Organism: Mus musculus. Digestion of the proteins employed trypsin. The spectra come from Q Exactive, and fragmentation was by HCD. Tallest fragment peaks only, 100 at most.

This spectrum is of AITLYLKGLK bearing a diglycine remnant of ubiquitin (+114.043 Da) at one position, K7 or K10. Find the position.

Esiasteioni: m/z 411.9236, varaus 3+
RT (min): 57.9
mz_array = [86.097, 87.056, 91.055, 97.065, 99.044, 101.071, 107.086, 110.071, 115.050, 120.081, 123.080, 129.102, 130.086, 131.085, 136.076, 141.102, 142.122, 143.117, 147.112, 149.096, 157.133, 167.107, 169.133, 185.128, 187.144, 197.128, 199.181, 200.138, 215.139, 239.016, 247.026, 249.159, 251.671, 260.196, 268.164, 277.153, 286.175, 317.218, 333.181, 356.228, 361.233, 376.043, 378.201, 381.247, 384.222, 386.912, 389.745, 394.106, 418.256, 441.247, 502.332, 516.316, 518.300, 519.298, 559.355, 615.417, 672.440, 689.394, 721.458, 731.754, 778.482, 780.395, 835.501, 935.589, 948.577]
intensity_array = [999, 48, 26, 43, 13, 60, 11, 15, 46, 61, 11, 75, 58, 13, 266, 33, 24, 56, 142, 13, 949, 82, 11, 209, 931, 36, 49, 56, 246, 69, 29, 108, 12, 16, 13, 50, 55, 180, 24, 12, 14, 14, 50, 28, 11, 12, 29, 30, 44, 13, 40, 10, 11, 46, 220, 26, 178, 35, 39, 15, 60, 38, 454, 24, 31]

Assigned site K7: AITLYLK[GG]GLK. A modification at K7 accounts for y1 at 147.112, y2 at 260.196 and y3 at 317.218, whereas one at K10 does not.

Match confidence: very strong, 99%
Interpreted peaks: {"86.097": "immonium L/I", "129.102": "y1-H2O", "130.086": "y1-NH3", "136.076": "immonium Y", "147.112": "y1", "157.133": "a2", "185.128": "b2", "187.144": "int. IT-CO", "197.128": "int. IT-H2O", "215.139": "int. IT", "249.159": "int. LY-CO", "260.196": "y2", "268.164": "b3-H2O", "277.153": "int. LY", "286.175": "b3", "317.218": "y3", "356.228": "int. LK[GG]", "378.201": "int. TLY", "381.247": "b4-H2O", "418.256": "y6^2", "516.316": "y8-H2O^2", "559.355": "y4", "672.440": "y5", "835.501": "y6", "948.577": "y7"}